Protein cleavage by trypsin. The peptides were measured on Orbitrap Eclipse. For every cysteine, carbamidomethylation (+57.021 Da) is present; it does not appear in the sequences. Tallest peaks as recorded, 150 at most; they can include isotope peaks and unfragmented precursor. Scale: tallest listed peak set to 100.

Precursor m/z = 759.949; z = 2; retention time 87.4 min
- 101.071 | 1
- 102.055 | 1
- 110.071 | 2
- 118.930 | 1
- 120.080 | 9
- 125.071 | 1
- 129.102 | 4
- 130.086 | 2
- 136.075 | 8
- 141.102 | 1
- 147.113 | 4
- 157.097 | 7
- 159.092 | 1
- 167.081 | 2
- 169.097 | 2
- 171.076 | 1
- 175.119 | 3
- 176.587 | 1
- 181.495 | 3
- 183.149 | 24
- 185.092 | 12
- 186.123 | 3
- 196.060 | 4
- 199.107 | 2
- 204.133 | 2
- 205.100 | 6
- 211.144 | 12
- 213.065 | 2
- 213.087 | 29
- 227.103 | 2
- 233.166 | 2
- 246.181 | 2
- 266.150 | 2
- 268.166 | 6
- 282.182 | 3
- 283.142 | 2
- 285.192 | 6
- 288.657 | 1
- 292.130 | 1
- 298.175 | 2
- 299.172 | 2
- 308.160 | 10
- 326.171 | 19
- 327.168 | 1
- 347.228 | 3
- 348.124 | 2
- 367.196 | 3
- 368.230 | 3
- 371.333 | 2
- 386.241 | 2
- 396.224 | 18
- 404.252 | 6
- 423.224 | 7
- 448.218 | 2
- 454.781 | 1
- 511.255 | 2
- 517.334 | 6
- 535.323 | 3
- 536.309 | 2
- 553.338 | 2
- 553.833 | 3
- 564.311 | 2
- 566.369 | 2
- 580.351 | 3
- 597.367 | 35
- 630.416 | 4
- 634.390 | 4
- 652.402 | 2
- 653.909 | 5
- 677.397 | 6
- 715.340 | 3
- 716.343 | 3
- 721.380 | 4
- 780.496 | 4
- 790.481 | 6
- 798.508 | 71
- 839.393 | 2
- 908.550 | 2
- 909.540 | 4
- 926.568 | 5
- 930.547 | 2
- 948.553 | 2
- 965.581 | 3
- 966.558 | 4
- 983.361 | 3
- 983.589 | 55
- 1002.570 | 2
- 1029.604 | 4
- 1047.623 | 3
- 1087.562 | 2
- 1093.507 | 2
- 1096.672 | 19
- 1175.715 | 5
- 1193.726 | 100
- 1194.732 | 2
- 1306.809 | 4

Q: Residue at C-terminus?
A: Lysine, i.e. K.

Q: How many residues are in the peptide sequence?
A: Residue count: 15.

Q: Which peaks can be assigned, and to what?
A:
- y1, 147.113
- y2, 246.181
- y3, 347.228
- y4, 404.252
- y5, 517.334
- y6, 630.416
- y8, 798.508
- y9, 926.568
- y10, 983.589
- y11, 1096.672
- y12, 1193.726
- y12^2, 597.367
- y13, 1306.809
- y13^2, 653.909
- b2, 213.087
- b3, 326.171
- b4, 423.224
- b5, 536.309
- b10, 1002.570
- y1-H2O, 129.102
- y1-NH3, 130.086
- y4-H2O, 386.241
- y8-H2O, 780.496
- y9-H2O, 908.550
- y9-NH3, 909.540
- y9-H2O^2, 454.781
- y10-H2O, 965.581
- y10-NH3, 966.558
- y12-H2O, 1175.715
- b3-H2O, 308.160
- a2, 185.092
- a3, 298.175
- internal PA-CO, 141.102
- internal PA, 169.097
- internal PL-CO, 183.149
- internal PL, 211.144
- internal PIG, 268.166
- internal PAL, 282.182
- internal GQP, 283.142
- internal IGQ, 299.172
- internal PIGQ, 396.224
- internal PALLGT, 553.338
- internal PIGQPA, 564.311
- Imm-Q, 101.071
- y12 M+1, 1194.732

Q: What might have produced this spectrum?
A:
* DPLPIGQPALLGTVK (99%)